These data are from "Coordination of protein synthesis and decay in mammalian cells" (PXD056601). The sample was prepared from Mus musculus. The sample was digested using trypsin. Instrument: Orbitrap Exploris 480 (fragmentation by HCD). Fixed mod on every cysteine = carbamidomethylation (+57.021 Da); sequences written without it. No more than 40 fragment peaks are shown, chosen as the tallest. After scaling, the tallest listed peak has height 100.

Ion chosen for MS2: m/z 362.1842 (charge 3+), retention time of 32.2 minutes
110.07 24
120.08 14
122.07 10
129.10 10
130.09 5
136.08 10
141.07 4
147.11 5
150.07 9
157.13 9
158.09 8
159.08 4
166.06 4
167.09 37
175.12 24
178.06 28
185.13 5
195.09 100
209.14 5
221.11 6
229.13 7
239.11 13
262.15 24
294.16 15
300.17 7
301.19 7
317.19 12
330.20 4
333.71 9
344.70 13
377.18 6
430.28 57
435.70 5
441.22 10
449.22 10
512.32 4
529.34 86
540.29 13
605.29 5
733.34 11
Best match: ITHQEVDSR [99%]
PTMs: none
Monoisotopic mass: 1083.5309 Da
Error: -0.1 ppm
Bond coverage: 6 of 8
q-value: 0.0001
Observed mass: 1083.531 Da
Peak assignments: 175.12 is y1 +R; 262.15 is y2 +S; 377.18 is y3 +D; 605.29 is y5 +EV; 733.34 is y6 +Q; 435.70 is y7²⁺ +H; 158.09 is y1-NH3; 110.07 is imm(H)